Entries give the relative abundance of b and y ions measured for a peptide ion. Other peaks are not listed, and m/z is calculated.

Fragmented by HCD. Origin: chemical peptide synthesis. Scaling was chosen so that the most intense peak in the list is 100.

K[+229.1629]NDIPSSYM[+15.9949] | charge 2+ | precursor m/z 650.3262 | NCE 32
166.053 31 y1
329.117 18 y2
416.149 6 y3
472.308 3 b2
503.181 2 y4
587.335 100 b3
600.233 40 y5
700.419 70 b4
884.504 10 b6
971.536 11 b7
1134.599 6 b8

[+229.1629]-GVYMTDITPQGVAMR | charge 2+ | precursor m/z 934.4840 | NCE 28
175.119 30 y1
287.192 18 b1
377.197 5 y3
386.260 57 b2
533.286 9 y5
549.323 35 b3
680.364 38 b4
758.398 38 y7
781.412 21 b5
859.445 29 y8
896.439 100 b6
972.530 87 y9
1009.523 36 b7
1087.556 16 y10
1110.570 67 b8
1188.604 36 y11
1319.645 23 y12
1482.708 33 y13

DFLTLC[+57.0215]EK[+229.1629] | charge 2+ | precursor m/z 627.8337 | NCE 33
263.103 50 b2
376.187 18 b3
376.276 73 y1
477.234 14 b4
505.318 30 y2
590.318 8 b5
665.349 100 y3
778.433 45 y4
879.481 44 y5

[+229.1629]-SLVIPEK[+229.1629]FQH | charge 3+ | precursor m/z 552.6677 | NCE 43
156.077 51 y1
284.135 1 y2
317.202 23 b1
430.286 72 b2
507.782 1 y6++
529.355 100 b3
613.400 16 b7++
642.439 36 b4
686.934 5 b8++
750.963 2 b9++
788.462 4 y4
868.534 4 b6
917.504 2 y5
1014.557 9 y6

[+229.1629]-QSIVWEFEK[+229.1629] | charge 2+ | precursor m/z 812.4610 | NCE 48
358.229 73 b1
376.276 28 y1
445.261 100 b2
505.318 10 y2
558.345 46 b3
652.387 10 y3
657.413 22 b4
781.429 5 y4
843.493 3 b5
967.509 2 y5
972.535 1 b6

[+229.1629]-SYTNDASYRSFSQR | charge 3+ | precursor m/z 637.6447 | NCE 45
175.119 100 y1
303.178 8 y2
317.202 52 b1
390.210 13 y3
390.709 3 y6++
472.241 5 y7++
480.266 61 b2
515.757 4 y8++
537.278 32 y4
551.275 46 y9++
581.313 41 b3
608.789 2 y10++
624.310 62 y5
644.312 6 b9++
665.810 3 y11++
687.828 2 b10++
695.356 30 b4
716.334 4 y12++
761.362 1 b11++
797.866 2 y13++
810.383 82 b5
868.908 3 b13++
881.420 15 b6
968.452 10 b7
1030.506 1 y8
1131.516 2 b8

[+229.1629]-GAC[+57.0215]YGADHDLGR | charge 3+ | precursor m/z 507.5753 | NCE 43
175.119 35 y1
232.140 18 y2
287.192 21 b1
299.159 30 y5++
345.224 100 y3
356.672 7 y6++
358.229 62 b2
392.191 2 y7++
420.702 3 y8++
460.251 45 y4
502.233 2 y9++
518.259 78 b3
588.751 1 b9++
597.310 26 y5
681.323 7 b4
712.337 7 y6
738.344 15 b5
783.374 4 y7
809.381 3 b6
840.396 7 y8
924.408 7 b7
1003.459 1 y9

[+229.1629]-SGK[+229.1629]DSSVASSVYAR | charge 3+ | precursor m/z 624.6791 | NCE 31
175.119 26 y1
246.156 2 y2
317.202 4 b1
366.244 3 b3++
374.224 1 b2
409.219 2 y3
423.758 100 b4++
467.274 8 b5++
508.288 2 y4
510.790 13 b6++
560.324 18 b7++
595.320 3 y5
595.843 14 b8++
639.359 7 b9++
682.352 7 y6
682.875 20 b10++
732.409 22 b11++
753.389 10 y7
778.418 7 y13++
813.941 16 b12++
849.459 15 b13++
852.457 4 y8
939.489 4 y9
1026.521 28 y10
1141.548 2 y11

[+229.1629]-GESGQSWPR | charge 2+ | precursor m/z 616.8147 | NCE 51
175.119 100 y1
272.172 74 y2
287.192 37 b1
416.234 73 b2
458.251 14 y3
503.266 58 b3
545.283 11 y4
560.288 95 b4
673.342 3 y5
688.346 100 b5
730.363 16 y6
775.378 27 b6
817.395 14 y7
946.438 1 y8